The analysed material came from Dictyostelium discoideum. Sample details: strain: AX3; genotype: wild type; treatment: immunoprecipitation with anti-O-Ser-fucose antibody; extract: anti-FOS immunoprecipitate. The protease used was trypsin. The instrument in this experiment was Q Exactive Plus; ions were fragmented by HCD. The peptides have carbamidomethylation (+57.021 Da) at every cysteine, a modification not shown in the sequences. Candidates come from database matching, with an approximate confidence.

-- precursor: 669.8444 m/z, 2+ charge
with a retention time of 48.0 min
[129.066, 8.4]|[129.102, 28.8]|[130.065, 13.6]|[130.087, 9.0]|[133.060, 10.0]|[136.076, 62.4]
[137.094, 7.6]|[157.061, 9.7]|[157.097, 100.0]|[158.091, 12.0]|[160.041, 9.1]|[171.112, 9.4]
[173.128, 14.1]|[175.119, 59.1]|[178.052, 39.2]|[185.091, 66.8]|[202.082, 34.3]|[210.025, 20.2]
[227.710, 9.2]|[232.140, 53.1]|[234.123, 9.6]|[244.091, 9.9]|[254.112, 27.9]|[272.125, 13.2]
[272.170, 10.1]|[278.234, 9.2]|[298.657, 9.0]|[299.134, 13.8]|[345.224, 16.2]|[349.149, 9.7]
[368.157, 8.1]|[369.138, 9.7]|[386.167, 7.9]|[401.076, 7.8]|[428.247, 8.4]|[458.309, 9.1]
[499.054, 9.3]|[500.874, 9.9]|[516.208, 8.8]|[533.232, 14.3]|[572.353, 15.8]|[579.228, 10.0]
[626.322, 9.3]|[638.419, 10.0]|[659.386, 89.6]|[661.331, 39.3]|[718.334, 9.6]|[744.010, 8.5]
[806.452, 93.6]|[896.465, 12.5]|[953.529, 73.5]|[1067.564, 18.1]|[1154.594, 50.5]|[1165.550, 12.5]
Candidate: SPSNFFSNLLGR [high]
Formula: C60H91N17O18
Calculated monoisotopic mass: 1337.6728 Da
Error: +1.1 ppm
Explained intensity: 70%
Bond coverage: 11 of 11
Organism: Dictyostelium discoideum
Neutral mass: 1337.674 Da
Explained peaks:
157.097  a2
158.091  y1-17
171.112  LG internal
175.119  y1
185.091  b2
202.082  SN internal
232.140  y2
254.112  b3-18
272.125  b3
299.134  PSN internal
345.224  y3
349.149  SNF internal
368.157  b4-18
369.138  b4-17
386.167  b4
428.247  SNLL internal
458.309  y4
516.208  b5-17
533.232  b5
572.353  y5
626.322  y11(2+)
659.386  y6
661.331  parent-17(2+)
806.452  y7
953.529  y8
1067.564  y9
1154.594  y10